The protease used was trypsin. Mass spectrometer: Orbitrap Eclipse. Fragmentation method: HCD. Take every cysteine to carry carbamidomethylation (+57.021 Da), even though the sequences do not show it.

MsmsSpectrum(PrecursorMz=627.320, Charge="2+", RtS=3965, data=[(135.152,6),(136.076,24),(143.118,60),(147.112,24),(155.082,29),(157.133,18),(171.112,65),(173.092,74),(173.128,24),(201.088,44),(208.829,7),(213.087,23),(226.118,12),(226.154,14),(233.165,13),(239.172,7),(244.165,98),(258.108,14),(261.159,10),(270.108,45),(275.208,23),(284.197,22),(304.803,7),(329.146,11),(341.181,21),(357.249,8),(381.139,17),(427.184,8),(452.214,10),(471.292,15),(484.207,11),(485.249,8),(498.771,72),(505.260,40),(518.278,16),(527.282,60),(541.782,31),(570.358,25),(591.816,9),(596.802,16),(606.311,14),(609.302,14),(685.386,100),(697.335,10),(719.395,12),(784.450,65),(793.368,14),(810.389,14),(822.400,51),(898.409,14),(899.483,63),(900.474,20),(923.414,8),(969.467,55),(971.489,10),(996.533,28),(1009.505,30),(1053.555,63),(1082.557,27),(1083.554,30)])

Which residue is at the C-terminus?
Lysine, symbol K.

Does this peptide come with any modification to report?
No modifications to list.

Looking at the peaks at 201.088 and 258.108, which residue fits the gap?
Gap: 57.020 | Match: glycine (G) | Residue mass: 57.021

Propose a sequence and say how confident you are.
AEGPDVDVNLPK - very high

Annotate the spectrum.
y1	147.112
GP internal	155.082
a2	173.092
b2	201.088
PD internal	213.087
y2-18	226.154
y2	244.165
b3	258.108
GPD internal	270.108
DVN internal	329.146
y3	357.249
PDVD internal	427.184
y4	471.292
y9^2+	498.771
y10-18^2+	518.278
y10^2+	527.282
y5	570.358
y6	685.386
y7	784.450
y8	899.483
y9	996.533
y10	1053.555

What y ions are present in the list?
y1, y2, y3, y4, y5, y6, y7, y8, y9 and y10.

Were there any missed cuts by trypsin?
No site was missed.